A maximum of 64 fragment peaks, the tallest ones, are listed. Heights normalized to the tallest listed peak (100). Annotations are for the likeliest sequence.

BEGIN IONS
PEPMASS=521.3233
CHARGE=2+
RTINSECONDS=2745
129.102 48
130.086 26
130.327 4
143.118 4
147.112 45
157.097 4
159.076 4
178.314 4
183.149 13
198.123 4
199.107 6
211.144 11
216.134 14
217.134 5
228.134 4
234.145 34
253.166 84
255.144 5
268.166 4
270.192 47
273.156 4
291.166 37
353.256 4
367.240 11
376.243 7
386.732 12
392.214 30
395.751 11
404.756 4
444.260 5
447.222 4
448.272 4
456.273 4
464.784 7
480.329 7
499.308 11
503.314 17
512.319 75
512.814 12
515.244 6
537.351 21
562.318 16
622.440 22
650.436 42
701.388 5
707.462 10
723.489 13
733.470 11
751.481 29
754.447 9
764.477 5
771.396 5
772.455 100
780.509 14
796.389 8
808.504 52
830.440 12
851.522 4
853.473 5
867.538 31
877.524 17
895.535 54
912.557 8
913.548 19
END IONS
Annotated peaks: 772.455 y8 | 253.166 b2-NH3 | 512.319 parent-H2O^2+ | 895.535 b9 | 808.504 b8 | 129.102 y1-H2O | 270.192 b2 | 147.112 y1 | 650.436 b6 | 291.166 y3 | 234.145 y2 | 867.538 a9 | 392.214 y4 | 751.481 b7 | 130.086 y1-NH3 | 622.440 a6 | 537.351 b5 | 877.524 b9-H2O | 562.318 y6 | 216.134 y2-H2O | 780.509 a8 | 723.489 a7 | 183.149 int(PL-CO) | 512.814 parent-NH3^2+ | 386.732 y8^2+ | 395.751 b8-H2O^2+ | 733.470 b7-H2O | 211.144 int(PL) | 754.447 y8-H2O | 464.784 y9^2+ | 376.243 b7^2+ | 480.329 b4 | 273.156 y3-H2O | 159.076 int(TG) | 456.273 y9-NH3^2+ | 268.166 int(PLG) | 448.272 b9^2+ | 404.756 b8^2+
Call: LRPLGLTGSK
Posterior probability: 99%
Molecular formula: C46H84N14O13 | Mass error: -2.1 ppm | Share of listed intensity explained: 84% | Precursor neutral mass: 1040.632 Da | Order taken from the database: P3-L4

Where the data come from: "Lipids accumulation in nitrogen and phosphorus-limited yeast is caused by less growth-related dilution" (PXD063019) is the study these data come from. The study covers Yarrowia lipolytica and Rhodotorula toruloides. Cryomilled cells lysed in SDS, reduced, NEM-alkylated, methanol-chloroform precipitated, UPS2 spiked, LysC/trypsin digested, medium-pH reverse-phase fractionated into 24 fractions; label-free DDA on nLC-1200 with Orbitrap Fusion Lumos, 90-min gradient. Recorded for this sample: strain: IFO0880; material: cells; method: label-free data-dependent acquisition, Orbitrap Fusion Lumos. The proteins were cleaved with trypsin. Which fragmentation method? HCD.